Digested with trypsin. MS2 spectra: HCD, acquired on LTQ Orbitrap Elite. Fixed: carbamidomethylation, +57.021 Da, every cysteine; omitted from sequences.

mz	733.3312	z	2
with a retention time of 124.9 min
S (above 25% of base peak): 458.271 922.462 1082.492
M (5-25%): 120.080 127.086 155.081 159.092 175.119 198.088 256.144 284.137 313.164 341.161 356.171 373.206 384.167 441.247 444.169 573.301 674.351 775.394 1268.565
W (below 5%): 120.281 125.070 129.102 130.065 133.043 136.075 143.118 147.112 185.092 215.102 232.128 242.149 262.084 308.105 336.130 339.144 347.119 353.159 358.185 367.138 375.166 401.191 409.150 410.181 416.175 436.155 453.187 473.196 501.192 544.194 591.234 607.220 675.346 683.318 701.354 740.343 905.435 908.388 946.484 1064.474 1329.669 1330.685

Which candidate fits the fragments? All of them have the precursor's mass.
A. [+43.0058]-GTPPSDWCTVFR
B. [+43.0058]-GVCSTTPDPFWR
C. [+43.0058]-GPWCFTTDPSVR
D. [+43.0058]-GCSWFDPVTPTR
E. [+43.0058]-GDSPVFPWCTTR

Answer: C
Per candidate, the matched b and y ions number 2 for A, 2 for B, 12 for C, 2 for D and 2 for E.

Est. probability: 0.85
Peak identities:
- 458.271: y4
- 1082.492: y9
- 922.462: y8
- 775.394: y7
- 256.144: int(PW-CO)
- 159.092: imm(W)
- 284.137: int(PW)
- 356.171: a3
- 444.169: int(PWC)
- 198.088: b2
- 1268.565: y10
- 674.351: y6
- 175.119: y1
- 384.167: b3
- 573.301: y5
- 441.247: y4-NH3
- 120.080: imm(F)
- 683.318: y11 2+
- 1064.474: y9-H2O
- 347.119: int(WC)
- 133.043: imm(C(cam))
- 185.092: int(PS)
- 308.105: int(CF)
- 905.435: y8-NH3
- 544.194: b4
- 591.234: int(PWCF)